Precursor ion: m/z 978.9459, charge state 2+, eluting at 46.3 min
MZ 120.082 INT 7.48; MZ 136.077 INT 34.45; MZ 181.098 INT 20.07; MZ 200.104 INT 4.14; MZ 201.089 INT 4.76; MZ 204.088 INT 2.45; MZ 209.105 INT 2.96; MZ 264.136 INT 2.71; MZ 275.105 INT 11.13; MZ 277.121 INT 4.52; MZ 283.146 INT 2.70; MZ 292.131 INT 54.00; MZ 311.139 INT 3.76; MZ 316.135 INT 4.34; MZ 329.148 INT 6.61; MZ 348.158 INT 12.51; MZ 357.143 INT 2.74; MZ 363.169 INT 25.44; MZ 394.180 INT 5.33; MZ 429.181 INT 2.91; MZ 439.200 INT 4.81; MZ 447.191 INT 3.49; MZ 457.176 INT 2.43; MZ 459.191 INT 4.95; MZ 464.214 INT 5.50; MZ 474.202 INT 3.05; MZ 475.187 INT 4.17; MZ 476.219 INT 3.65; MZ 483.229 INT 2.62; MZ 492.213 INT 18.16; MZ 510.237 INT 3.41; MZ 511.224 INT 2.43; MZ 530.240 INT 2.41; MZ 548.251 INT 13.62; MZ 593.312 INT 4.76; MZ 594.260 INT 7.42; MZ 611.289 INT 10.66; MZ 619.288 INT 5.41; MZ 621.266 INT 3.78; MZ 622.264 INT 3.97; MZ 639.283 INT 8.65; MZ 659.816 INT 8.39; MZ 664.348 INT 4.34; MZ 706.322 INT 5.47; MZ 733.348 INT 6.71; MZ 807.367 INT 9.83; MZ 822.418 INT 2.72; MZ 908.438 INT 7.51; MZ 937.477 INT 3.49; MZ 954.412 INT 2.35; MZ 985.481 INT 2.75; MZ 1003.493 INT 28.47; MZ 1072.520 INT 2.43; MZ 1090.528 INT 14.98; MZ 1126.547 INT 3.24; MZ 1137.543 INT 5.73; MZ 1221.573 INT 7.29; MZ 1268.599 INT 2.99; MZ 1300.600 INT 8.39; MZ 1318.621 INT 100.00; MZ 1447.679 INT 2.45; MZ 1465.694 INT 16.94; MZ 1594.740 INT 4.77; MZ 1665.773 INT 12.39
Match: YQAEFPMSPVTSAHAGTY (99%)
Elemental formula: C88H125N21O28S | Error: +2.5 ppm | Matched intensity: 83% | Measured neutral mass: 1955.877 Da | Residues the ladder does not order: Y1-Q2, P9-V10, H14-Y18
Labelled peaks: 120.082 [F immonium], 136.077 [Y immonium], 200.104 [int. QA], 201.089 [int. AE], 209.105 [int. AH], 264.136 [a2], 275.105 [b2-NH3], 277.121 [int. EF], 292.131 [b2], 311.139 [int. QAE-H2O], 316.135 [int. PMS], 329.148 [int. QAE], 348.158 [int. AEF], 363.169 [b3], 474.202 [b4-H2O], 475.187 [b4-NH3], 476.219 [int. QAEF], 492.213 [b4], 530.240 [y5-H2O], 548.251 [y5], 593.312 [int. PVTSAH], 611.289 [y12 2+], 619.288 [y6], 621.266 [b5-H2O], 622.264 [b5-NH3], 639.283 [b5], 659.816 [y13 2+], 706.322 [y7], 733.348 [y14 2+], 807.367 [y8], 954.412 [b8], 985.481 [y10-H2O], 1003.493 [y10], 1072.520 [y11-H2O], 1090.528 [y11], 1221.573 [y12], 1300.600 [y13-H2O], 1318.621 [y13], 1447.679 [y14-H2O], 1465.694 [y14], 1594.740 [y15], 1665.773 [y16]

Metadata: The sample was obtained from Homo sapiens. Fragmentation = HCD.